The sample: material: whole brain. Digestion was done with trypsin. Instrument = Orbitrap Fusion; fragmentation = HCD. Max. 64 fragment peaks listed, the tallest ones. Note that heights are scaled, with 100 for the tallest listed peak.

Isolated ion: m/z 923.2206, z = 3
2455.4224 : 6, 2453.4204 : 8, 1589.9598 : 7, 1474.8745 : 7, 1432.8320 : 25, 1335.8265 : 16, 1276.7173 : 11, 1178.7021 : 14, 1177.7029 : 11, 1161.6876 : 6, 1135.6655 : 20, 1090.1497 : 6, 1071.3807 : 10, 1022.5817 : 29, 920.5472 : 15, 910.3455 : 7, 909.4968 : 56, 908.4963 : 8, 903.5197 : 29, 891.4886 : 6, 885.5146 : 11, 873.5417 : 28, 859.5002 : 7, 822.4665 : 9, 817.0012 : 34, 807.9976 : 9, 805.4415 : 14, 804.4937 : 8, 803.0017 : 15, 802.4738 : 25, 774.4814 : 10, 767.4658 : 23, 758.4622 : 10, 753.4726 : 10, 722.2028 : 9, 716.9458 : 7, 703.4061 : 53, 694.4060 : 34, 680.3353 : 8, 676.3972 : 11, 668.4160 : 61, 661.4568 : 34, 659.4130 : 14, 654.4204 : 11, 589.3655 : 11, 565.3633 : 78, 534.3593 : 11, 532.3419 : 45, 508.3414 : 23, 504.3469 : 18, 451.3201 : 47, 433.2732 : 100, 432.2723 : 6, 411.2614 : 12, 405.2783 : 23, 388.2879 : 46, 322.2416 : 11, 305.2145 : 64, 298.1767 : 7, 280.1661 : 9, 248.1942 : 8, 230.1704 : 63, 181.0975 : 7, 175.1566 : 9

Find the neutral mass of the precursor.
Multiplying (m/z − 1.00728) by 3 gives a neutral mass of 2766.640 Da.

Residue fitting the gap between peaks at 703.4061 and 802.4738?
Between the peaks lies a gap of 99.0677, matching valine (V), for which the residue mass is 99.0684.

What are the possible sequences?
(tmtpro)-QVGNVTK(tmtpro)PTVIISQEGGK(tmtpro) (high, 99%)

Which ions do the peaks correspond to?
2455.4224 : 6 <?>, 2453.4204 : 8 <?>, 1589.9598 : 7 <?>, 1474.8745 : 7 <?>, 1432.8320 : 25 <y11>, 1335.8265 : 16 <b7>, 1276.7173 : 11 <?>, 1178.7021 : 14 <?>, 1177.7029 : 11 <?>, 1161.6876 : 6 <?>, 1135.6655 : 20 <y8>, 1090.1497 : 6 <y15++>, 1071.3807 : 10 <?>, 1022.5817 : 29 <y7>, 920.5472 : 15 <?>, 910.3455 : 7 <?>, 909.4968 : 56 <y6>, 908.4963 : 8 <?>, 903.5197 : 29 <b6>, 891.4886 : 6 <y6-H2O>, 885.5146 : 11 <b6-H2O>, 873.5417 : 28 <b11++>, 859.5002 : 7 <?>, 822.4665 : 9 <y5>, 817.0012 : 34 <b10++>, 807.9976 : 9 <b10-H2O++>, 805.4415 : 14 <y5-NH3>, 804.4937 : 8 <?>, 803.0017 : 15 <?>, 802.4738 : 25 <b5>, 774.4814 : 10 <a5>, 767.4658 : 23 <b9++>, 758.4622 : 10 <b9-H2O++>, 753.4726 : 10 <?>, 722.2028 : 9 <?>, 716.9458 : 7 <b8++>, 703.4061 : 53 <b4>, 694.4060 : 34 <y4>, 680.3353 : 8 <?>, 676.3972 : 11 <y4-H2O>, 668.4160 : 61 <b7++>, 661.4568 : 34 <?>, 659.4130 : 14 <b7-H2O++>, 654.4204 : 11 <?>, 589.3655 : 11 <b3>, 565.3633 : 78 <y3>, 534.3593 : 11 <internal-TK(tmtpro)>, 532.3419 : 45 <b2>, 508.3414 : 23 <y2>, 504.3469 : 18 <a2>, 451.3201 : 47 <y1>, 433.2732 : 100 <b1>, 432.2723 : 6 <?>, 411.2614 : 12 <internal-PTVI>, 405.2783 : 23 <a1>, 388.2879 : 46 <?>, 322.2416 : 11 <?>, 305.2145 : 64 <whole tag>, 298.1767 : 7 <internal-PTV>, 280.1661 : 9 <internal-PTV-H2O>, 248.1942 : 8 <?>, 230.1704 : 63 <?>, 181.0975 : 7 <?>, 175.1566 : 9 <?>